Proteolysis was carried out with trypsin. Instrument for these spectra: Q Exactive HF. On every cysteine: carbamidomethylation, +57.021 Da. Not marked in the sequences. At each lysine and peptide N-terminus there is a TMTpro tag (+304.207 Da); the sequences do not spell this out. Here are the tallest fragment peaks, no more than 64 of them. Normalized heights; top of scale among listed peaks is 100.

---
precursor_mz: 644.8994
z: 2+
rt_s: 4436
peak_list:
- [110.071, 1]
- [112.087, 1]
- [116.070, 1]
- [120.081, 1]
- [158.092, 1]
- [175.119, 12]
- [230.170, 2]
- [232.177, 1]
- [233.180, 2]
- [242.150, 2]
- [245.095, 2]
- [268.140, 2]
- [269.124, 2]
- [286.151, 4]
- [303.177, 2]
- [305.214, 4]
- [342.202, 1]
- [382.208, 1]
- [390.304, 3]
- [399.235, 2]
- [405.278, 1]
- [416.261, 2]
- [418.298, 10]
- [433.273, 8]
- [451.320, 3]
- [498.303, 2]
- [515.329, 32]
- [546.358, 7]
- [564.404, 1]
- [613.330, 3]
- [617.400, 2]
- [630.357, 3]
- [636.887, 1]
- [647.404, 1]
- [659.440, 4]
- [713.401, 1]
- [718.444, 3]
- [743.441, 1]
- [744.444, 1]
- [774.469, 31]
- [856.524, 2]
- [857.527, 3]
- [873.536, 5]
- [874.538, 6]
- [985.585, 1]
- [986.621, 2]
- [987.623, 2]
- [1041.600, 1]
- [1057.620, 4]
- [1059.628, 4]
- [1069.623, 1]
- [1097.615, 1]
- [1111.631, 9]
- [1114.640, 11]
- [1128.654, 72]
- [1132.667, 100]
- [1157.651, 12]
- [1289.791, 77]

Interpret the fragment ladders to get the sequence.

For the precursor at m/z 644.8994 in charge state 2+, the neutral mass is 1287.784 Da.

With water plus a proton (19.018) as the starting point, the y ladder from the C-terminus reads:
y1 175.119: +156.101 = R
y2 303.177: +128.058 = Q
y3 416.261: +113.084 = L/I
y4 515.329: +99.068 = V
y5 630.357: +115.028 = D
y6 743.441: +113.084 = L/I
y7 856.524: +113.083 = L/I
From the last y ion to the intact peptide (MH+): 432.27 = Q with the terminal +304.21

Start at 1.007 (a proton) and follow the b series from the N-terminus:
b1 433.273: +432.266 = Q with the terminal +304.21
b2 546.358: +113.085 = L/I
b3 659.440: +113.082 = L/I
b4 774.469: +115.029 = D
b5 873.536: +99.067 = V
b6 986.621: +113.085 = L/I
Beyond the last b ion, up to the whole peptide (MH+, less water): 284.16 = a gap that fits Q + R (order open)

We match the spectrum to QLLDVLQR, calculated mass 1287.784 Da. The steps do not tell L from I, so the letters chosen there are not shown by the ladders.

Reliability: very strong
Labelled peaks: [(112.087, "immonium R-NH3"), (158.092, "y1-NH3"), (175.119, "y1"), (286.151, "y2-NH3"), (303.177, "y2"), (305.214, "intact tag"), (342.202, "internal LLD"), (399.235, "y3-NH3"), (405.278, "a1"), (416.261, "y3"), (433.273, "b1"), (498.303, "y4-NH3"), (515.329, "y4"), (546.358, "b2"), (613.330, "y5-NH3"), (630.357, "y5"), (659.440, "b3"), (743.441, "y6"), (774.469, "b4"), (856.524, "y7"), (873.536, "b5"), (986.621, "b6"), (987.623, "b6 13C")]